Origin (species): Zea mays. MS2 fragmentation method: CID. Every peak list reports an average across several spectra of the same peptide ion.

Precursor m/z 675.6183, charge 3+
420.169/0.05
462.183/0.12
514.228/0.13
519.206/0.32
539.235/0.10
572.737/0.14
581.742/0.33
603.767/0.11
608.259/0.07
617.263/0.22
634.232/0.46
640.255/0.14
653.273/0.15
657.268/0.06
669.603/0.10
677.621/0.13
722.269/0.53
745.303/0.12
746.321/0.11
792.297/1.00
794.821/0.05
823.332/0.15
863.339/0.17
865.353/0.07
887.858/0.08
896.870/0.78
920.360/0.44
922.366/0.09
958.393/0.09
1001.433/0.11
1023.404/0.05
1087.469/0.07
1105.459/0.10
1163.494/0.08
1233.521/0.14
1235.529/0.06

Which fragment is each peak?
462.183 is y4 | 519.206 is y5 +G | 634.232 is y6 +D | 792.297 is y8 +AS | 863.339 is y9 +A | 920.360 is y10 +G | 640.255 is y13^2 +PDF | 794.821 is y16^2 +THA | 823.332 is y17^2 +G | 896.870 is y18^2 +F | 746.321 is b7 | 958.393 is b9 +PD | 1105.459 is b10 +F | 581.742 is b11^2 +G | 1233.521 is b12 +A | 617.263 is b12^2 | 887.858 is y18-H2O^2 | 657.268 is b6-H2O | 1087.469 is b10-H2O | 572.737 is b11-H2O^2 | 608.259 is b12-H2O^2 | 669.603 is precursor-H2O^3

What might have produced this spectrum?
TMFGTHAPDFGAASDGDGDR, probability 99%

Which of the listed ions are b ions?
b7, b9, b10, b11 and b12.

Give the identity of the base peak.
For m/z 792.297, the assignment is y8: the last 8 residues (ASDGDGDR), charge 1+.

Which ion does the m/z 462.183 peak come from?
The peak at m/z 462.183 is assigned to y4, which represents the last 4 residues (DGDR), charge 1+.

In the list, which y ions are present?
y4, y5, y6, y8, y9, y10, y13, y16, y17 and y18.